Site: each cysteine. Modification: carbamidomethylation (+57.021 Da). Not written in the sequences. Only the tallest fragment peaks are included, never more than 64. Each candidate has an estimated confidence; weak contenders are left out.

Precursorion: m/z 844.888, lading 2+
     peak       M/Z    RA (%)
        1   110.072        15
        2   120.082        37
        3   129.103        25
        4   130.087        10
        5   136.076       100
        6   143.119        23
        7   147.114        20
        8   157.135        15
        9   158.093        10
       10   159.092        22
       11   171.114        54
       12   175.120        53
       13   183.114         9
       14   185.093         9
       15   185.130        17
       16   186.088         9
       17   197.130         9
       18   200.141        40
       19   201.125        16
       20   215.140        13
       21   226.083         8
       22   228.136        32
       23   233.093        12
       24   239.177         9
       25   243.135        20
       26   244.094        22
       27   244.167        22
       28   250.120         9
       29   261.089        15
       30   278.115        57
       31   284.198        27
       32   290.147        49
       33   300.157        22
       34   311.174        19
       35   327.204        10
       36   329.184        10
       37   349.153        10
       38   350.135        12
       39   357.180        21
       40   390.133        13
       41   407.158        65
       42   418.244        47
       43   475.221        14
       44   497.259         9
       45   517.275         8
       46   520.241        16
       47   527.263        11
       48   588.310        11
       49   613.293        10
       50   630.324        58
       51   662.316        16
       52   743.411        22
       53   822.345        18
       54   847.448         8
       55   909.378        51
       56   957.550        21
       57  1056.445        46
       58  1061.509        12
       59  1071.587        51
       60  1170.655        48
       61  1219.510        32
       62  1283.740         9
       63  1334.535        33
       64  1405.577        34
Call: VAIADYFSCGSLDDR
How sure: very strong
Formula: C72H109N19O26S
Theoretical neutral mass: 1687.7512 Da
Intensity explained: 40%
Backbone bonds with an ion: 10 of 14
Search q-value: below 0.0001
Protein match: pH-responsive protein 1 (PHR1, P43076)
Position in protein: 216-230
Species: Candida albicans
Observed mass: 1687.761 Da
Labelled peaks: 120.082 is imm. F; 136.076 is imm. Y; 143.119 is a2; 158.093 is y1-17; 171.114 is b2; 175.120 is y1; 284.198 is b3; 290.147 is y2; 300.157 is int(IAD); 350.135 is int(ADY); 662.316 is y6; 822.345 is y7; 909.378 is y8; 1056.445 is y9; 1219.510 is y10; 1334.535 is y11; 1405.577 is y12
Likely co-fragmented peptide: YNEIVNLTLPDGSVR/2 at m/z 845.45, with 278.115 is b2; 407.158 is b3; 418.244 is y4; 520.241 is b4; 630.324 is y6; 743.411 is y7; 1071.587 is y10; 1170.655 is y11; 1283.740 is y12

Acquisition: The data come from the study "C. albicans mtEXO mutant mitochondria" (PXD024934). The sample comes from Candida albicans. Conditions of this sample: material: isolated mitochondria; extract: FASP trypsin digest. The proteins were cleaved with trypsin. Data were collected with HCD fragmentation on LTQ Orbitrap Elite.